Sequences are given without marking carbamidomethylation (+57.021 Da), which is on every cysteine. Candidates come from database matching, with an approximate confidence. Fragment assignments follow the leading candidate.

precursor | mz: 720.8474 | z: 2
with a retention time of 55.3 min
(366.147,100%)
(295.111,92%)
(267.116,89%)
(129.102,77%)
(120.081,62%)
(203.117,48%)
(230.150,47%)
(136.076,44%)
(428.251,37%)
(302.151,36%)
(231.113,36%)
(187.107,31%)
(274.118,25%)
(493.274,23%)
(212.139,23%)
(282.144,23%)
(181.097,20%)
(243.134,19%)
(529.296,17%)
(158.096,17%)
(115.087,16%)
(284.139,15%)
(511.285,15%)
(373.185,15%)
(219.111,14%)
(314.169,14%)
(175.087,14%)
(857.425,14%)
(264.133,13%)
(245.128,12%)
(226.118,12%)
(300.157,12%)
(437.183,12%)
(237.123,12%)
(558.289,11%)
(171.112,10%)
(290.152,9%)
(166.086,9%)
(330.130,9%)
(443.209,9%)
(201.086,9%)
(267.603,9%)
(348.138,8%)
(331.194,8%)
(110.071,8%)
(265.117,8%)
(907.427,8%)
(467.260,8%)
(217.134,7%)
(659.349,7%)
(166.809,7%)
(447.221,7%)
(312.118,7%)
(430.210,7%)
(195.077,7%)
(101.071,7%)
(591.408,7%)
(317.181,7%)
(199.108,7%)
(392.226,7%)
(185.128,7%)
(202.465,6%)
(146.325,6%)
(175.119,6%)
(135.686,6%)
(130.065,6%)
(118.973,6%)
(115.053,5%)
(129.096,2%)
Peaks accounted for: 166.086 (y1); 558.289 (y4); 295.111 (b2); 366.147 (b3); 437.183 (b4); 231.113 (b2-CH4SO); 302.151 (b3-CH4SO); 348.138 (b3-H2O); 373.185 (b4-CH4SO); 267.116 (a2); 282.144 (int(PTT-H2O)); 300.157 (int(PTT)); 331.194 (int(TTK)); 428.251 (int(PTTK)); 447.221 (int(FPTT)); 529.296 (int(PTTKT)); 120.081 (imm. F); 136.076 (imm. Y)
Ranking:
  M[Oxidation]FAAFPTTKTYF (prob. 99%)
Monoisotopic mass: 1439.6795 Da
Precursor error: +0.5 ppm
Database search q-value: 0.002
Measured neutral mass: 1439.680 Da
Order not shown by the fragments: M1-F2, F5-T8, K9-Y11

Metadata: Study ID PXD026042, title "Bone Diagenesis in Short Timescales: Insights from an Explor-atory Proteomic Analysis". Source species: Rattus rattus. Recorded for this sample: material: limb bone; extract: acid-insoluble guanidine hydrochloride extract. The proteins underwent trypsin digestion. Mass spectrometer used: Q Exactive HF.